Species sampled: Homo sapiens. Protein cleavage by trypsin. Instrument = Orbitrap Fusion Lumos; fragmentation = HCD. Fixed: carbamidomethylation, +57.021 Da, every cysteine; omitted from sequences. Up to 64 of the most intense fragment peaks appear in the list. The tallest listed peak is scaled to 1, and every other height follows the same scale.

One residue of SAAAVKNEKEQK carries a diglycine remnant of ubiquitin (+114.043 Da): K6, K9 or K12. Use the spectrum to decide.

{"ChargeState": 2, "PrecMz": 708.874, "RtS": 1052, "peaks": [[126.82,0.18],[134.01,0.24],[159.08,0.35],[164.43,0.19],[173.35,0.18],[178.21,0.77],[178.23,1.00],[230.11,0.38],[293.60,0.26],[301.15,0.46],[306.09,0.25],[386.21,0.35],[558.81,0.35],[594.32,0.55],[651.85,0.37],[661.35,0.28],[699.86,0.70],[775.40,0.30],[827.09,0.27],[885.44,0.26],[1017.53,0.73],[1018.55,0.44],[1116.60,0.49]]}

The evidence from y5 at 661.35 and b8 at 885.44 fits K6 and not K9. It is K6, and not K12, that fits y5 at 661.35 and b8 at 885.44. The site is K6: SAAAVK[GG]NEKEQK.

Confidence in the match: confident, 99%
Annotation: 661.35 [y5], 775.40 [y6], 1017.53 [y7], 1116.60 [y8], 558.81 [y8++], 594.32 [y9++], 159.08 [b2], 230.11 [b3], 301.15 [b4], 885.44 [b8], 386.21 [y3-H2O], 699.86 [parent-H2O++]